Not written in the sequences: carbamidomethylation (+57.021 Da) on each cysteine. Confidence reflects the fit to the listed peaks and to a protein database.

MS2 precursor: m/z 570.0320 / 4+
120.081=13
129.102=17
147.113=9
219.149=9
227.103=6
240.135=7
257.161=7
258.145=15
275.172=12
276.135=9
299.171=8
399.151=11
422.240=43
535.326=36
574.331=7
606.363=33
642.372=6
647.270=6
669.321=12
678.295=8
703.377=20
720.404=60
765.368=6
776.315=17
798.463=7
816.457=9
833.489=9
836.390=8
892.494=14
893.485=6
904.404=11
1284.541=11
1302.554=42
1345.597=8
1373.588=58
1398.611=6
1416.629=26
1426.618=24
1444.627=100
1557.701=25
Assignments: y1+ (147.113); y2+ (275.172); y3+ (422.240); y4+ (535.326); y5+ (606.363); y6+ (720.404); y7+ (833.489); b5+ (647.270); b6+ (776.315); b7+ (904.404); b11+ (1302.554); b12+ (1373.588); b13+ (1444.627); b14+ (1557.701); b15++ (836.390); y1-H2O+ (129.102); y2-H2O+ (257.161); y2-NH3+ (258.145); y6-NH3+ (703.377); y7-NH3+ (816.457); b11-H2O+ (1284.541); b12-H2O++ (678.295); b13-H2O+ (1426.618); a12+ (1345.597); a13+ (1416.629); internal PE (227.103); internal FQ (276.135); internal ALN (299.171); internal PEGD (399.151); F immonium (120.081)
Candidates, best first:
  KMEEEEKPEGDAALNALFQK, almost certain
Calculated monoisotopic mass: 2276.0995 Da; Error: -0.2 ppm; Bonds covered: 12 of 19

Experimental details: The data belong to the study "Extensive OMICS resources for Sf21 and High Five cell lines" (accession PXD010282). Species in the dataset: Spodoptera frugiperda and Trichoplusia ni. Conditions of this sample: strain: High Five; material: cells; extract: tryptic peptides, high pH reversed-phase prefractionated; method: MaxQuant Andromeda peak list, HCD FTMS. Protein cleavage by trypsin. Where isotope peaks gave a fragment's charge, it was converted to its singly charged m/z.